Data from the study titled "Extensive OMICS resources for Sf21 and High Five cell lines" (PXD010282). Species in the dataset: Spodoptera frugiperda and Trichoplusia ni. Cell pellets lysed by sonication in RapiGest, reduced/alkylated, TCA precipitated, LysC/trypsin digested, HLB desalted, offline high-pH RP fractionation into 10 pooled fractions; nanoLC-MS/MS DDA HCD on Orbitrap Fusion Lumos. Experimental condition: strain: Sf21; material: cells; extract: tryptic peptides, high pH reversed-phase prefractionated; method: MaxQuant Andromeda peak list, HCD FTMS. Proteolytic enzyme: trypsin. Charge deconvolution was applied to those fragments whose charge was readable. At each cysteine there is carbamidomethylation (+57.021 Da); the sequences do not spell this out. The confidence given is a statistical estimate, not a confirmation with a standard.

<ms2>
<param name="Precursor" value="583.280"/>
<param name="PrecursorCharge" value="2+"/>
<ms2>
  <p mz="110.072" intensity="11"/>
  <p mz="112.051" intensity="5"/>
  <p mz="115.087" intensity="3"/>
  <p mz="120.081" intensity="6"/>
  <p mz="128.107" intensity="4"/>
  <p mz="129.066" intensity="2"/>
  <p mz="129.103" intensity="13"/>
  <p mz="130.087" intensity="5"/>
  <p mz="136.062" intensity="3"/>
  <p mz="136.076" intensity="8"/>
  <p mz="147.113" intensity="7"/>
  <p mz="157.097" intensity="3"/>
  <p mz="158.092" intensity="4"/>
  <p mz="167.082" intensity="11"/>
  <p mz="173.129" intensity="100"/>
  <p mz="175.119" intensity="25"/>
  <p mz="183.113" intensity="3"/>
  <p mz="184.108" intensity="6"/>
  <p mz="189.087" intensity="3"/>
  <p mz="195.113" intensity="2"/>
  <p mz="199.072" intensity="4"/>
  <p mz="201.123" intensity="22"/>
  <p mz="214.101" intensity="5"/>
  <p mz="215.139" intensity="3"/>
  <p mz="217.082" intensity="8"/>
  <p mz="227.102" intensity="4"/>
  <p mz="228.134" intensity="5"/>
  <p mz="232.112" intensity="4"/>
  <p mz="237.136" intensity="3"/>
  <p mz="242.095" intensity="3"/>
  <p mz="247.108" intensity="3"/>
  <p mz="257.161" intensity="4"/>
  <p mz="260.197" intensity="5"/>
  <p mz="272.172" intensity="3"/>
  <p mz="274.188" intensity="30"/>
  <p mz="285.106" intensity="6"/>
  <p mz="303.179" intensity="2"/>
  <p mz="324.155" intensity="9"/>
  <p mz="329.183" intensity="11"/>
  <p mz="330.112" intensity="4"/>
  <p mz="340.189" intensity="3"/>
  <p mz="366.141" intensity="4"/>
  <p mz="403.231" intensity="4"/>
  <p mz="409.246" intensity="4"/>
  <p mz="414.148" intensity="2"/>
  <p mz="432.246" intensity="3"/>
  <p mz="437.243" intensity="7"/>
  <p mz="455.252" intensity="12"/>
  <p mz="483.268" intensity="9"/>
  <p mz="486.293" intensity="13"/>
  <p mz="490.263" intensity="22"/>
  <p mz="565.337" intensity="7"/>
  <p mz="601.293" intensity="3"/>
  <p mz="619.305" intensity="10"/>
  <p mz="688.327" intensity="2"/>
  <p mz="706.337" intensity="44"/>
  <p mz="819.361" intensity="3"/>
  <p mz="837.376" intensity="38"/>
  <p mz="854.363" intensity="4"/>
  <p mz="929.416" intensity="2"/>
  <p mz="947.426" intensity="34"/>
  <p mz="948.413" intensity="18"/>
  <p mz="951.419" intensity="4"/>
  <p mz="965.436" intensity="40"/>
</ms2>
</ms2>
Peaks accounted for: 173.129 [a2], 706.337 [y6], 965.436 [y8], 837.376 [y7], 947.426 [y8-H2O], 274.188 [y2], 175.119 [y1], 490.263 [y4], 201.123 [b2], 948.413 [y8-NH3], 329.183 [b3], 619.305 [y5], 217.082 [int SE], 228.134 [int VQ], 403.231 [y3], 199.072 [int SE-H2O], 257.161 [y2-NH3], 158.092 [y1-NH3], 819.361 [y7-H2O], 189.087 [int SE-CO], 183.113 [b2-H2O], 601.293 [y5-H2O], 688.327 [y6-H2O]
Peptide call: TVQMSESEVR, confident
Modified residues: none
Chemical formula: C46H80N14O19S
Explained intensity: 67%
Cleavages seen: 8 of 9
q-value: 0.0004
Residues the ladder does not order: T1-V2